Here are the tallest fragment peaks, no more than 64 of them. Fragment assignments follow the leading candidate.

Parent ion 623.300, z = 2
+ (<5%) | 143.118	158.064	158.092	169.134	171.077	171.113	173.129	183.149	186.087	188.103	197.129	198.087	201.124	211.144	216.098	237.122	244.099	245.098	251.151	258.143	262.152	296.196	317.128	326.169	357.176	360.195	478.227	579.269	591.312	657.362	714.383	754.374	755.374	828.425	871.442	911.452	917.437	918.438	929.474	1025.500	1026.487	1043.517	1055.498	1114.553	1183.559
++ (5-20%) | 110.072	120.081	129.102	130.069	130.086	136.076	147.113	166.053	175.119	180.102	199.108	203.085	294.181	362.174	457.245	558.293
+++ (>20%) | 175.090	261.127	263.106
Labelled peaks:
* 147.113 = y1 +K
* 294.181 = y2 +F
* 457.245 = y3 +Y
* 558.293 = y4 +T
* 657.362 = y5 +V
* 714.383 = y6 +G
* 828.425 = y7 +N
* 929.474 = y8 +T
* 1043.517 = y9 +N
* 1114.553 = y10 +A
* 203.085 = b2 +MA
* 317.128 = b3 +N
* 129.102 = y1-18
* 130.086 = y1-17
* 1025.500 = y9-18
* 1026.487 = y9-17
* 175.090 = a2
* 258.143 = internal GVT
* 120.081 = imm F
* 136.076 = imm Y
Candidate: MANTNGVTYFK - 0.99
Elemental formula: C55H84N14O17S
Theoretical neutral mass: 1244.5860 Da
Cleavages seen: 10 of 10
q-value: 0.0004

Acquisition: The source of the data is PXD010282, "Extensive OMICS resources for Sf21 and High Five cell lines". Species listed for the study: Spodoptera frugiperda and Trichoplusia ni. The protease used was trypsin. Fragments with a clear isotope pattern were recalculated as singly charged ions.